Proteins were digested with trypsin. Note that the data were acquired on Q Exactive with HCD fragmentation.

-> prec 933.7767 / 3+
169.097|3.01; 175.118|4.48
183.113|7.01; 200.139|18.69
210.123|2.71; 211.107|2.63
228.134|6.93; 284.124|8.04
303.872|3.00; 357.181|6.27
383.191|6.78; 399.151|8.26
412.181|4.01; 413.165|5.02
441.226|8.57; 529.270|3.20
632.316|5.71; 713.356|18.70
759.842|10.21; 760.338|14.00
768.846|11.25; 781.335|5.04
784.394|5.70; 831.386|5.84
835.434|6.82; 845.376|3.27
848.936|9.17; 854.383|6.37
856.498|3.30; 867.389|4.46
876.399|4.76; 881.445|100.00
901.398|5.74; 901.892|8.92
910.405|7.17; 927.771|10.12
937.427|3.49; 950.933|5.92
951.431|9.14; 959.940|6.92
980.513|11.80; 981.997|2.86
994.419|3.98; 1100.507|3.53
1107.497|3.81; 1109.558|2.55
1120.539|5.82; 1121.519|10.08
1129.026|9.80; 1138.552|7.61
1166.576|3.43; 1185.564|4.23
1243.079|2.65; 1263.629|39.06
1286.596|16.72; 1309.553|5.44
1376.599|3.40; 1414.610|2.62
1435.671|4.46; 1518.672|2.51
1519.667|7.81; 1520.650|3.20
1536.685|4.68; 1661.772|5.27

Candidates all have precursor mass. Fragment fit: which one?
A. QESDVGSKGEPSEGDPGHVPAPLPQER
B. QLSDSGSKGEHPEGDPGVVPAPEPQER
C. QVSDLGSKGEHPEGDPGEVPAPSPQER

Option C: QVSDLGSKGEHPEGDPGEVPAPSPQER.

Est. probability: 99%
Peak labels:
| m/z | ion |
|---|---|
| 169.10 | int(PA) |
| 175.12 | y1 |
| 200.14 | a2 |
| 210.12 | b2-H2O |
| 211.11 | b2-NH3 |
| 228.13 | b2 |
| 284.12 | int(PEG) |
| 357.18 | y6++ |
| 383.19 | int(PGEV) |
| 399.15 | int(PEGD) |
| 412.18 | b4-H2O |
| 413.17 | b4-NH3 |
| 441.23 | y8++ |
| 529.27 | y4 |
| 632.32 | y12++ |
| 713.36 | y6 |
| 759.84 | b15-H2O++ |
| 760.34 | b15-NH3++ |
| 768.85 | b15++ |
| 784.39 | y7 |
| 831.39 | y16++ |
| 881.45 | y8 |
| 901.40 | b18-H2O++ |
| 901.89 | b18-NH3++ |
| 910.41 | b18++ |
| 927.77 | p-H2O+++ |
| 950.93 | b19-H2O++ |
| 951.43 | b19-NH3++ |
| 959.94 | b19++ |
| 980.51 | y9 |
| 1100.51 | y21++ |
| 1109.56 | y10 |
| 1120.54 | b11-H2O |
| 1121.52 | b11-NH3 |
| 1129.03 | y22++ |
| 1138.55 | b11 |
| 1166.58 | y11 |
| 1185.56 | y23++ |
| 1243.08 | y24++ |
| 1263.63 | y12 |
| 1286.60 | y25++ |
| 1435.67 | y14 |
| 1518.67 | b15-H2O |
| 1519.67 | b15-NH3 |
| 1536.69 | b15 |
| 1661.77 | y16 |